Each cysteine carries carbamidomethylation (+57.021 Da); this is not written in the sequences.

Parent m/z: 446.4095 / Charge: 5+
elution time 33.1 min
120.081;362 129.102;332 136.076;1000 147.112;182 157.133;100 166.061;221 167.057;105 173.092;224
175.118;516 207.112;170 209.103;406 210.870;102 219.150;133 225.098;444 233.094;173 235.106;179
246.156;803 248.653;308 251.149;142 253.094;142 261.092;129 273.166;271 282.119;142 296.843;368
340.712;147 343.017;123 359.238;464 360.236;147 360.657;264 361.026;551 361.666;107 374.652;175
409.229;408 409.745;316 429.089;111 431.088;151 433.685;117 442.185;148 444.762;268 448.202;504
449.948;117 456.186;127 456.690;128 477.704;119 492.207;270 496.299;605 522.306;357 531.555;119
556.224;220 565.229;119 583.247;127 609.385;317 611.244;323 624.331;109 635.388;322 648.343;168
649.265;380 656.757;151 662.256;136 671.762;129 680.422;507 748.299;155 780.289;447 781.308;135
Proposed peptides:
1. HSGVS[+27.9949]DHYAENDAHALHLAR 45%
2. [+27.9949]-HSGVSDHYAENDAHALHLAR 30%
3. HS[+27.9949]GVSDHYAENDAHALHLAR 10%
4. other 15%
Measured neutral mass: 2227.011 Da
Fragment annotation (top candidate): {"imm Y": 136.076, "y(1)": 175.118, "int. YA-CO": 207.112, "int. AH": 209.103, "b(2)": 225.098, "int. YA": 235.106, "y(2)": 246.156, "y(4)^2": 248.653, "int. LH": 251.149, "int. DH": 253.094, "y(7)^3": 273.166, "b(3)": 282.119, "y(8)^3": 296.843, "y(6)^2": 340.712, "y(3)": 359.238, "b(7)^2": 374.652, "y(8)^2": 444.762, "b(8)^2": 456.186, "b(8)^2 13C": 456.690, "y(4)": 496.299, "b(10)^2": 556.224, "a(6)": 583.247, "y(5)": 609.385, "b(6)": 611.244, "y(6)": 680.422, "b(7)": 748.299}

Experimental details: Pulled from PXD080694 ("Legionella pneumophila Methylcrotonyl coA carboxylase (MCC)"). The study covers Legionella pneumophila subsp. pneumophila and Legionella pneumophila subsp. pneumophila str. Philadelphia 1. The digest was prepared with trypsin. The data come from Orbitrap Exploris 240.